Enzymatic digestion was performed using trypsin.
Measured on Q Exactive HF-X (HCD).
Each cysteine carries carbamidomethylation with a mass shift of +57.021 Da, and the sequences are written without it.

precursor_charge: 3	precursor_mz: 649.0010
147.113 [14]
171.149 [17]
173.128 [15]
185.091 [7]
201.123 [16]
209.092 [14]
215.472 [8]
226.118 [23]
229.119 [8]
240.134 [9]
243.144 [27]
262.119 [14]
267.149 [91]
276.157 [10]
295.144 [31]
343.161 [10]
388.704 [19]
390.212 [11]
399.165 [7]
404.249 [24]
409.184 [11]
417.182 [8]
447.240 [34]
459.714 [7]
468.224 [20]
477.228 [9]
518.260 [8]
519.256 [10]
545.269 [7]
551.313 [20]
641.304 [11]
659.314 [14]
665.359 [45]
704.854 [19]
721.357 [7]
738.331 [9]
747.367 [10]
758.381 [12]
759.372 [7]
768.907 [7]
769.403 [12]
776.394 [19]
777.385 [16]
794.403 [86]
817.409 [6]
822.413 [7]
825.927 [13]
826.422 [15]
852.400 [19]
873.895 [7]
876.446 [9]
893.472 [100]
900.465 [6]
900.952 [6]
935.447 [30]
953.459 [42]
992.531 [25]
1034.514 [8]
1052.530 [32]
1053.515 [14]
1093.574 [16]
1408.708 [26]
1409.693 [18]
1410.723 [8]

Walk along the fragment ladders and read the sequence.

The precursor's neutral mass is 1943.981 Da, given m/z 649.0010 and charge 3+.

Reading the y ions from the C-terminus, with water plus a proton (19.018) as the start:
y1 147.113: +128.095 = K
y2 276.157: +129.044 = E
y3 404.249: +128.092 = K
y4 551.313: +147.064 = F
y5 665.359: +114.046 = N
y6 794.403: +129.044 = E
y7 893.472: +99.069 = V
y8 992.531: +99.059 = V
y9 1093.574: +101.043 = T
y ion 1408.708: +315.134 = a gap, perhaps E + W
The gap from the last y ion to the whole peptide (MH+) is 536.28, which corresponds to an unassigned stretch

b series (read from the N-terminus; start 1.007, a proton):
b2 295.144: +294.137 = a gap consistent with F + F
b3 409.184: +114.040 = N
b ion 721.357: +312.173 = an unassigned stretch
b ion 852.400: +131.043 = M
b ion 953.459: +101.059 = T
b ion 1052.530: +99.071 = V

From b 409.184, y 1408.708 and the neutral mass: 128.10 = K
From b 721.357, y 1408.708 and the neutral mass: 184.07 = a gap, perhaps P + S

Partial sequence: <294.137>NK<184.07>MTVVENFKEK.

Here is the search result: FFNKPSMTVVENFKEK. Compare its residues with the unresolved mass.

Gap 294.137 -> FF (294.137)
Gap 184.07 -> PS (184.085)
Peptide mass: 1943.982 Da (calculated).

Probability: 0.99
Explained peaks:
147.113  y1
276.157  y2
404.249  y3
551.313  y4
665.359  y5
794.403  y6
893.472  y7
447.240  y7 2+
992.531  y8
1093.574  y9
1408.708  y12
704.854  y12 2+
768.907  y13 2+
825.927  y14 2+
295.144  b2
409.184  b3
721.357  b6
852.400  b7
953.459  b8
477.228  b8 2+
1052.530  b9
776.394  y6-H2O
777.385  y6-NH3
388.704  y6-H2O 2+
876.446  y7-NH3
817.409  y14-NH3 2+
935.447  b8-H2O
468.224  b8-H2O 2+
1034.514  b9-H2O
518.260  b9-NH3 2+
826.422  b14-H2O 2+
267.149  a2
173.128  internal TV-CO
185.091  internal PS
201.123  internal TV
229.119  internal VE
243.144  internal NK
262.119  internal FN
343.161  internal VEN
390.212  internal FNK
519.256  internal ENFK
769.403  y13 2+ isotope